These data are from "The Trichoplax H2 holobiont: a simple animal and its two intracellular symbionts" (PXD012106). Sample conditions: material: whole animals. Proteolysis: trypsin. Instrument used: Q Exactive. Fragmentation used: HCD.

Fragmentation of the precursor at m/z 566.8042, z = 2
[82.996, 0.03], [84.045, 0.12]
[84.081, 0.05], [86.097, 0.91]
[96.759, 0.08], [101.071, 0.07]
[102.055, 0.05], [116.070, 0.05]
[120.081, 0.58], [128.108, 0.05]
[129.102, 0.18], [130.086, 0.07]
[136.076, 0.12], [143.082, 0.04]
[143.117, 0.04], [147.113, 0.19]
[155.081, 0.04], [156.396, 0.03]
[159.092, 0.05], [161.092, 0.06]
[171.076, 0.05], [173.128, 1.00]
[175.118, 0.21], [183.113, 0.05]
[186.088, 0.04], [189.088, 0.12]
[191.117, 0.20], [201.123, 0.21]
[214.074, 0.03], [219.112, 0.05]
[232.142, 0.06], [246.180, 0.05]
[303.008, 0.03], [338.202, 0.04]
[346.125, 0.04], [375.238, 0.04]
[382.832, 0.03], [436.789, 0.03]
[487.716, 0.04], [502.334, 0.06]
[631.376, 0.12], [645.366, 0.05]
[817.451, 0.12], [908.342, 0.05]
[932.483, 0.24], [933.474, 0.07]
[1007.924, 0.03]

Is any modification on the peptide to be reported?
None to report.

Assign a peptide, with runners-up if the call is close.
{"TVDWETLIR": "confident"}

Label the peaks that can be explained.
84.05 (E-H2O immonium); 86.10 (L/I immonium); 102.06 (E immonium); 159.09 (W immonium); 173.13 (a2); 175.12 (y1); 183.11 (b2-H2O); 201.12 (b2); 502.33 (y4); 631.38 (y5); 817.45 (y6); 932.48 (y7)